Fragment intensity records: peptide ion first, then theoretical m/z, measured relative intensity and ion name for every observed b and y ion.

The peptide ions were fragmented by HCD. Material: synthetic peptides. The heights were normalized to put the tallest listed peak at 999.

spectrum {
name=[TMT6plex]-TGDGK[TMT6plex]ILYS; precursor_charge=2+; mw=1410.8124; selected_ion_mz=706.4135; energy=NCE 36
269.113 <40> y2
331.218 <160> b1
388.239 <40> b2
459.276 <350> b5++
503.266 <699> b3
515.818 <659> b6++
560.288 <20> b4
572.361 <999> b7++
653.892 <539> b8++
852.539 <20> y5
909.561 <280> y6
917.546 <30> b5
1024.588 <20> y7
1030.630 <10> b6
1081.609 <90> y8
}

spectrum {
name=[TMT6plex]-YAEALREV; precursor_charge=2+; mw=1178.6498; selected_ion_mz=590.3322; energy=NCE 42
118.086 <60> y1
247.129 <20> y2
393.234 <380> b1
403.230 <100> y3
464.271 <320> b2
467.271 <180> b6++
516.314 <50> y4
531.793 <40> b7++
587.351 <300> y5
593.313 <999> b3
664.350 <929> b4
716.394 <50> y6
777.434 <220> b5
787.431 <190> y7
}

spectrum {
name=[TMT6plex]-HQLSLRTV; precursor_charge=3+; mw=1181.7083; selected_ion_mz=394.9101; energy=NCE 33
110.071 <270> immonium H
118.086 <130> y1
184.118 <210> b1++
219.134 <40> y2
248.147 <470> b2++
288.179 <10> y5++
304.690 <40> b3++
348.206 <30> b4++
367.229 <949> b1
375.235 <130> y3
482.798 <20> b6++
488.319 <230> y4
495.288 <390> b2
575.351 <999> y5
608.372 <20> b3
688.435 <260> y6
695.404 <10> b4
816.494 <30> y7
}

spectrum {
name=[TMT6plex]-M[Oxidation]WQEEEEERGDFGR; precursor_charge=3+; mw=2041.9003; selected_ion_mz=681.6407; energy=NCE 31
175.119 <140> y1
232.140 <30> y2
354.183 <190> y6++
377.206 <70> b1
379.209 <999> y3
418.704 <490> y7++
483.225 <190> y8++
494.236 <20> y4
547.747 <290> y9++
551.257 <130> y5
563.285 <70> b2
612.268 <250> y10++
676.789 <30> y11++
691.344 <60> b3
740.819 <40> y12++
746.832 <20> b9++
820.386 <120> b4
832.857 <689> b11++
833.858 <280> y13++
906.391 <50> b12++
934.902 <90> b13++
949.429 <120> b5
1078.471 <90> b6
1207.514 <100> b7
1336.557 <50> b8
}

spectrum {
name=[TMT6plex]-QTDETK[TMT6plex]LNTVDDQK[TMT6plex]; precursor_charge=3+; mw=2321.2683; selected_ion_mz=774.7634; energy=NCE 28
358.229 <222> b1
376.276 <111> y1
504.334 <777> y2
574.303 <444> b3
581.329 <222> b6++
619.361 <444> y3
637.871 <222> b7++
694.893 <222> b8++
734.388 <333> y4
745.417 <333> b9++
794.951 <333> b10++
810.472 <222> y10++
833.457 <111> y5
852.464 <666> b11++
874.993 <666> y11++
909.978 <999> b12++
974.007 <222> b13++
983.031 <333> y13++
1048.547 <111> y7
}

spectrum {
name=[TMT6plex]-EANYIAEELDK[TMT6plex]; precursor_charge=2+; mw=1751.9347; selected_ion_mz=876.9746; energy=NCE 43
359.213 <769> b1
376.276 <899> y1
430.250 <420> b2
491.303 <180> y2
544.293 <999> b3
604.387 <130> y3
662.353 <40> y9++
707.356 <619> b4
733.429 <90> y4
820.440 <220> b5
862.472 <50> y5
891.477 <130> b6
933.509 <90> y6
1020.520 <60> b7
1046.593 <40> y7
1149.562 <40> b8
1209.656 <10> y8
1377.674 <10> b10
}

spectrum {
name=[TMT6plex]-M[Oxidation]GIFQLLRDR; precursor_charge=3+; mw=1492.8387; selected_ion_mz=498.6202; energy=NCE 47
175.119 <999> y1
280.169 <40> y4++
290.146 <190> y2
336.711 <40> y5++
377.206 <50> b1
400.741 <30> y6++
434.227 <130> b2
446.247 <30> y3
474.275 <120> y7++
530.817 <30> y8++
547.311 <80> b3
559.331 <280> y4
672.415 <20> y5
694.380 <20> b4
800.474 <10> y6
947.542 <20> y7
}